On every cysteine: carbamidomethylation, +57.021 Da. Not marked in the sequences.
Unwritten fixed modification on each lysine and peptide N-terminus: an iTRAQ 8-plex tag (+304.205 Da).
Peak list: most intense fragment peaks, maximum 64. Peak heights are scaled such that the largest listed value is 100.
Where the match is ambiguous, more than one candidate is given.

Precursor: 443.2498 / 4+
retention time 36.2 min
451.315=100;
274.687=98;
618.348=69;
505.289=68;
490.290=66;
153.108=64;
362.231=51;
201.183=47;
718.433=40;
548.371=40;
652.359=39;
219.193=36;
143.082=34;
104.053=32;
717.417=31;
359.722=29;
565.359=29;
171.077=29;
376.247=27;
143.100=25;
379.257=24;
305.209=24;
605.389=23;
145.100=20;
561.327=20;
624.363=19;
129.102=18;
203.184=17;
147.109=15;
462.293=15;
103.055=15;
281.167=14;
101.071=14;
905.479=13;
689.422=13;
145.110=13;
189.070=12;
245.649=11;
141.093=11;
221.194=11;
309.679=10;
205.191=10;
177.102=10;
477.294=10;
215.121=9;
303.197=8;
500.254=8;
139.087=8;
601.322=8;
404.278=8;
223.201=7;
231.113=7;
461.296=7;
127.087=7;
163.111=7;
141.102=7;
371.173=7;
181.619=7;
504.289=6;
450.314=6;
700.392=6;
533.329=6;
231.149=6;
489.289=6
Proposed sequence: GQAGVMGFP(ox)GPK
Probability: 0.98
Modified residues: oxidation on P9; Precursor mass error: -3.1 ppm; From protein: Collagen alpha-1(I) chain (COL1A1, P02452); Protein positions: 575-586; Measured neutral mass: 1768.970 Da; Order not fixed by the main ion series: M6-G7
Fragment ions:
451.315	y1
274.687	y2^2
618.348	b4
490.290	b2
362.231	b1
718.433	y4
548.371	y2
143.082	int(P(ox)G-28)
104.053	M immonium
717.417	b5
359.722	y4^2
171.077	int(P(ox)G)
305.209	whole tag
605.389	y3
561.327	b3
462.293	a2
101.071	Q immonium
905.479	b7
689.422	a5
189.070	int(MG)
303.197	y3^2
601.322	b4-17
231.113	int(VM)
700.392	b5-17
533.329	a3

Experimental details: Derived from Homo sapiens. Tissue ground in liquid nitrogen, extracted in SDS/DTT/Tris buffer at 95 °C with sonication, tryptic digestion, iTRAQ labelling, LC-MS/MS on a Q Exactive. Experimental condition: material: uterosacral ligament connective tissue. Peptides were produced with trypsin as the protease. MS/MS acquired on Q Exactive.